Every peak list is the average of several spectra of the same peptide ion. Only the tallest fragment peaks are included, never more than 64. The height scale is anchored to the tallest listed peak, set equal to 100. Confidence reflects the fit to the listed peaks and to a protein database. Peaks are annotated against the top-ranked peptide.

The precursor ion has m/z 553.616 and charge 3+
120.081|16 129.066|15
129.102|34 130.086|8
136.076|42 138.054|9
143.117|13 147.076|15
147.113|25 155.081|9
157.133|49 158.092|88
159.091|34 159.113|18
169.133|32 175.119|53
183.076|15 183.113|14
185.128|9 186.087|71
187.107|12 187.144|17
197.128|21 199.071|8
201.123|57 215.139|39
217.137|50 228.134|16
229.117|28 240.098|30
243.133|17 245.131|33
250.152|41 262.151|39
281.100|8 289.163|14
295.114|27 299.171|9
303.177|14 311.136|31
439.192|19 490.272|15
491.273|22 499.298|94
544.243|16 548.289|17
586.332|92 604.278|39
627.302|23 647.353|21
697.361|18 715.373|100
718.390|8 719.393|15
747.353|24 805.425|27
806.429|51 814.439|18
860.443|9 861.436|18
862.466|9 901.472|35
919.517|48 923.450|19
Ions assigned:
ion	m/z
y1+ +R	175.119
y2+ +Q	303.177
y4+ +PV	499.298
y4++	250.152
y5+ +S	586.332
y6+ +E	715.373
y7+ +V	814.439
y8+ +S	901.472
y1-NH3+	158.092
y6-H2O+	697.361
b2-H2O+	183.076
b3-H2O+	311.136
b4-H2O+	439.192
Candidates: {"EAQQSTLSVESPVQR": "99%"}
Calculated monoisotopic mass: 1657.8271 Da; Share of listed intensity explained: 34%; Cleavages seen: 7 of 14; Protein match: Protein YfgG (yfgG, P64545); Protein's organism: Escherichia coli; Stretches of unproven order: E1-L7, P12-V13

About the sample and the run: Sample species: Escherichia coli. Acquired with HCD fragmentation.